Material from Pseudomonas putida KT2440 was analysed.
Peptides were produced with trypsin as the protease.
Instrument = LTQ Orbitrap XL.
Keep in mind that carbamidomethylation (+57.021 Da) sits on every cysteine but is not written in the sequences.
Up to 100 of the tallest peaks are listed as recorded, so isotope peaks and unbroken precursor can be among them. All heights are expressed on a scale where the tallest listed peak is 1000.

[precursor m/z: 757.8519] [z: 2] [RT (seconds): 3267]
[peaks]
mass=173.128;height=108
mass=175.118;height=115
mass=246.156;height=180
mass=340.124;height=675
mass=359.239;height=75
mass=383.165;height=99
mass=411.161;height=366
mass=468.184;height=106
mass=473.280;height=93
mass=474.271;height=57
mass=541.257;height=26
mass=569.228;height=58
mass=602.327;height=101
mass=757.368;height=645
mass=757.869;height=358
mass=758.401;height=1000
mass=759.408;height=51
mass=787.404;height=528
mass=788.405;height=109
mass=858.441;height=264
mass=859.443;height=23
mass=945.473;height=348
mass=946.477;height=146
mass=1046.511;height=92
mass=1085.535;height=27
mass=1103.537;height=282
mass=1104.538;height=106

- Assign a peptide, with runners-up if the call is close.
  {"[Gln->pyro-Glu]-QNDAGTSAGQQDIAR": 0.90}

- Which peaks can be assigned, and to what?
  175.12 -> y1, 246.16 -> y2, 359.24 -> y3, 474.27 -> y4, 602.33 -> y5, 787.40 -> y7, 788.41 -> y7 iso1, 858.44 -> y8, 859.44 -> y8 iso1, 945.47 -> y9, 946.48 -> y9 iso1, 1046.51 -> y10, 1085.54 -> y11-H2O, 1103.54 -> y11, 1104.54 -> y11 iso1

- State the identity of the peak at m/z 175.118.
  m/z 175.118 is identified as y1, representing the last residue (R), charge 1+.

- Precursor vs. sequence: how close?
  From the calculated m/z, 757.8451, an error of +8.9 ppm follows.

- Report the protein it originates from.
  Probable sugar-binding periplasmic protein (HB13667_21370, A0A0P7CTL0), residues 313 to 327 (other genes whose proteins hold it: 3).

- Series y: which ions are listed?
  y1, y2, y3, y4, y5, y7, y8, y9, y10 and y11.